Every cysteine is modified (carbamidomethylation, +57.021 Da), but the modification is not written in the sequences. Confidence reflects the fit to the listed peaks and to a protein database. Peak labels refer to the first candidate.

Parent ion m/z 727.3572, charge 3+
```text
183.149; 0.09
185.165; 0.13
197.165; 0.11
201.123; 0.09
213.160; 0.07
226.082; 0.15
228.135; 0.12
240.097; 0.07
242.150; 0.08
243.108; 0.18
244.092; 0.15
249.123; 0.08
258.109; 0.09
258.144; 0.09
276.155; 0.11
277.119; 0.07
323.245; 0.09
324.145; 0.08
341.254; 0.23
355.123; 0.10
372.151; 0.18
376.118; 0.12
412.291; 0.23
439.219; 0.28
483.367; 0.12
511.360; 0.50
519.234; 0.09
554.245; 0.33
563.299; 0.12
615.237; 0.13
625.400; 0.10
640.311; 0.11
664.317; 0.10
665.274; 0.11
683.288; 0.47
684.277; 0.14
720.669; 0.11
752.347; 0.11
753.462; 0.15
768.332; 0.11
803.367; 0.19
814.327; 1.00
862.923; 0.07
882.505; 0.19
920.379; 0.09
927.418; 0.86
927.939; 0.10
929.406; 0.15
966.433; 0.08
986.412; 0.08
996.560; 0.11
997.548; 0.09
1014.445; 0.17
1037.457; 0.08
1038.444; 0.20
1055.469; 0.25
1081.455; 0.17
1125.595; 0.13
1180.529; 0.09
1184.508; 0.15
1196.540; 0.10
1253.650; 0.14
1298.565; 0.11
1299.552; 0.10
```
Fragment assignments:
| m/z | ion |
|---|---|
| 814.327 | y6 |
| 927.418 | y7 |
| 511.360 | b5 |
| 683.288 | y5 |
| 554.245 | y4 |
| 439.219 | y3 |
| 1055.469 | y8 |
| 341.254 | b3 |
| 412.291 | b4 |
| 1038.444 | y8-NH3 |
| 882.505 | b8 |
| 243.108 | internal NQ |
| 372.151 | internal NQE |
| 753.462 | b7 |
| 226.082 | internal EN-H2O |
| 244.092 | internal EN |
| 1184.508 | y9 |
| 1253.650 | b11 |
| 1125.595 | b10 |
| 185.165 | internal VL-CO |
| 376.118 | internal MED |
| 483.367 | a5 |
| 563.299 | b10 2+ |
| 1298.565 | y10 |
| 665.274 | y5-H2O |
| 276.155 | y2 |
| 625.400 | b6 |
| 258.144 | y2-H2O |
| 258.109 | internal QE |
| 323.245 | b3-H2O |
| 519.234 | y8-H2O 2+ |
| 242.150 | internal QL |
| 1037.457 | y8-H2O |
| 240.097 | internal QE-H2O |
| 213.160 | internal VL |
Top hit: KVLAVNQENEQLMEDYEK - almost certain
PTMs: none
Elemental formula: C93H150N24O34S
Matched intensity: 70%
Bonds covered: 14 of 17
Protein match: Alpha-actinin-1 (ACTN1, P12814)

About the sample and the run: Sample source (organism): Homo sapiens. Sample details: material: peripheral blood mononuclear cell nuclear extract; treatment: none (nuclear proteome); extract: nuclear extract, FASP digest; method: label-free, SAX fractionation; fraction: SAX pH 3. Fragmentation | HCD.